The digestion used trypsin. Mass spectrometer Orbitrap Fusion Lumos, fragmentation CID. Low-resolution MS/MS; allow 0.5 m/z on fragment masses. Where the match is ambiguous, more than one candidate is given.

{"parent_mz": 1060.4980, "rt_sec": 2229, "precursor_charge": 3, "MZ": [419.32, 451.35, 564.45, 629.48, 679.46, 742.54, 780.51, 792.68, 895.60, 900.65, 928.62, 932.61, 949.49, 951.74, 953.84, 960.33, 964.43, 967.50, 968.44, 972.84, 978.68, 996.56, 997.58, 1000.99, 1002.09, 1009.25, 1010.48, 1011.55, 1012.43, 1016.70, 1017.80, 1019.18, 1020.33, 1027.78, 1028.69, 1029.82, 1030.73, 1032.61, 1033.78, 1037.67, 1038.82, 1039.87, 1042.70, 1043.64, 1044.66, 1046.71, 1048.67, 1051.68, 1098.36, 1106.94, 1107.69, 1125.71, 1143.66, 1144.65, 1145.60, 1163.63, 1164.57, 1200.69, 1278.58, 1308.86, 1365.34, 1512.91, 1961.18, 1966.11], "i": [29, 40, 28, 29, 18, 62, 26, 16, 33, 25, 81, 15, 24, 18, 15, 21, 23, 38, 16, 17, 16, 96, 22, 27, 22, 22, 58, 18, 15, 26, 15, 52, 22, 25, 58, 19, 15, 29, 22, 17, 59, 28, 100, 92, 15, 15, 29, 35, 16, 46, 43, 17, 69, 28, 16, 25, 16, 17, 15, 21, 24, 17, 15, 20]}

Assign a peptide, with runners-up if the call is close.
EQHLSENEPVDTNSDNNLFTDTDLK(tmtpro)
Conf.: very high
Other possibilities: none in contention

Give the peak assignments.
- 451.35: y1
- 564.45: y2
- 679.46: y3
- 780.51: y4
- 895.60: y5
- 996.56: y6
- 1143.66: y7
- 951.74: y14^2+
- 1009.25: y15^2+
- 1106.94: y17^2+
- 967.50: b8
- 1163.63: b10
- 1278.58: b11
- 1019.18: b18^2+
- 1200.69: b21^2+
- 1308.86: b23^2+
- 1365.34: b24^2+
- 1125.71: y7-18
- 949.49: b8-18
- 968.44: b8 isotope
- 997.58: y6 isotope
- 1144.65: y7 isotope
- 1164.57: b10 isotope

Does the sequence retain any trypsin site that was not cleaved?
None were missed.

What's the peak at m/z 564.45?
The ion at m/z 564.45 is y2, corresponding to the last 2 residues (LK), charge 1+.

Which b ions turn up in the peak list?
b8, b10, b11, b18, b21, b23 and b24.